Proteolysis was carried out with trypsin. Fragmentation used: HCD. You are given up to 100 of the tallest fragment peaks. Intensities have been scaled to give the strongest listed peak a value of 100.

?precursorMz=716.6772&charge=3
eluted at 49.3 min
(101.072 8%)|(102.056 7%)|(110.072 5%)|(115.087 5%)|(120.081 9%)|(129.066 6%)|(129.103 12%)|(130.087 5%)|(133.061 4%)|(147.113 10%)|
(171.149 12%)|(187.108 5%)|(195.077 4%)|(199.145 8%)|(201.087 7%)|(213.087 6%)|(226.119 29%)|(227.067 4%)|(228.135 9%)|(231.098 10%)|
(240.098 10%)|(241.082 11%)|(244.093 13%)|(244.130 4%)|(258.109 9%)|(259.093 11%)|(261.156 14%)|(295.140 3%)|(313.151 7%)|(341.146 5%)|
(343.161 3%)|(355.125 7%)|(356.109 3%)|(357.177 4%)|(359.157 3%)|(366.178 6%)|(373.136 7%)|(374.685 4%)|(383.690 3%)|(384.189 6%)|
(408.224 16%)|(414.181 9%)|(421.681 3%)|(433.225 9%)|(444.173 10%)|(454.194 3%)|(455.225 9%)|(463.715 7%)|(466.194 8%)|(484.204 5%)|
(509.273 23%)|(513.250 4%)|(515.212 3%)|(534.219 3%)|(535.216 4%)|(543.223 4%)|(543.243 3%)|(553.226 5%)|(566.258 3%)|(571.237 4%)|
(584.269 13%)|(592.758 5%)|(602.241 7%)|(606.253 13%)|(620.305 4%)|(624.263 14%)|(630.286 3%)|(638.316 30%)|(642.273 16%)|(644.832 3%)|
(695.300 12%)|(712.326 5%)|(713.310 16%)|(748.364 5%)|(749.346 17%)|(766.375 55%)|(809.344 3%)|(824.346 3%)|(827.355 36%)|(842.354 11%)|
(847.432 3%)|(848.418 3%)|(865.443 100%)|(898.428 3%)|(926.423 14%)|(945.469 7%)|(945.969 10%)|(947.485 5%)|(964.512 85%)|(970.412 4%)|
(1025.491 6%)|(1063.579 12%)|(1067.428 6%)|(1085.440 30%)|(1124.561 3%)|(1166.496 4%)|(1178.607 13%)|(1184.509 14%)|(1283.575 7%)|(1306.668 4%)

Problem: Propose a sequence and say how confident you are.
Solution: EEPQSAAEQDVVVQETFNK
Certainty: 0.99
Lower-ranked matches: none close

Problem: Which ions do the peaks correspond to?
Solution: y7 (865.443); y8 (964.512); y6 (766.375); y5 (638.316); b10 (1085.440); PQ internal (226.119); y4 (509.273); y6-NH3 (749.346); b6 (642.273); b7 (713.310); y3 (408.224); b11 (1184.509); y2 (261.156); b6-H2O (624.263); QD internal (244.093); PQSAAE internal (584.269); y10 (1178.607); VV-CO internal (171.149); y9 (1063.579); b7-H2O (695.300); y1-H2O (129.103); b2-H2O (241.082); b8 (842.354); b2 (259.093); AEQD internal (444.173); a2 (231.098); EQ-H2O internal (240.098); y1 (147.113); y17++ 13C (945.969); y7++ (433.225); immonium F (120.081); EQ internal (258.109); PQSAA internal (455.225); VQ internal (228.135); VV internal (199.145); immonium Q (101.072); b4-H2O (466.194); a1 (102.056); EQD-H2O internal (355.125); PQS internal (313.151); b12 (1283.575); AE internal (201.087); y17++ (945.469); EQD internal (373.136); PQSA internal (384.189); b10-H2O (1067.428); y6-H2O (748.364); b5-H2O (553.226); QET-H2O internal (341.146); y8-NH3 (947.485); b4 (484.204); y1-NH3 (130.087); b5 (571.237); y6-H2O++ (374.685); b11-H2O (1166.496); y5-H2O (620.305); y2-NH3 (244.130); b9 (970.412); VQE internal (357.177); y11 (1306.668); y7-H2O (847.432); y7-NH3 (848.418); QET internal (359.157); PQS-H2O internal (295.140); y11-H2O++ (644.832); y6++ (383.690); QDV internal (343.161); b8-H2O (824.346); a5 (543.243)

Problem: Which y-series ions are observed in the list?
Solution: y1, y2, y3, y4, y5, y6, y7, y8, y9, y10, y11 and y17.

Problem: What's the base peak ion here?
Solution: The ion y7 gives the peak at m/z 865.443; it corresponds to the last 7 residues (VQETFNK), charge 1+.